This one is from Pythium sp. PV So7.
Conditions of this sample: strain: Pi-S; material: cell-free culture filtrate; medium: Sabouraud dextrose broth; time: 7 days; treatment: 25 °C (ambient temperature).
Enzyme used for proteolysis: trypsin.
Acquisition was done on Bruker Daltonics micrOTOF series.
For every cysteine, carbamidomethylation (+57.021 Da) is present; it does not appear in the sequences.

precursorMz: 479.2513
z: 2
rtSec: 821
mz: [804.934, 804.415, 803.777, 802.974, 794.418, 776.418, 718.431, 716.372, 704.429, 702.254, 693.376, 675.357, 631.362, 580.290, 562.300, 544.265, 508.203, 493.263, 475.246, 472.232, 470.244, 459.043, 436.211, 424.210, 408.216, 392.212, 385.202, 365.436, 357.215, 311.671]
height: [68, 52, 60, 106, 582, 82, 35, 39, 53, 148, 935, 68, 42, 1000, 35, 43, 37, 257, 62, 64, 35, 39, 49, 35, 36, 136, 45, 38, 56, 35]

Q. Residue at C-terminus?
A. The residue is lysine (K).

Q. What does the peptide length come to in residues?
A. It contains 9 residues.

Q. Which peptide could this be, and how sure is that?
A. YTISTTSGK (prob. 99%)

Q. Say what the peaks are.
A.
y6: 580.290
y7: 693.376
y8: 794.418
y5: 493.263
y4: 392.212
y8-H2O: 776.418
y7-H2O: 675.357
y5-H2O: 475.246
precursor-H2O^2+: 470.244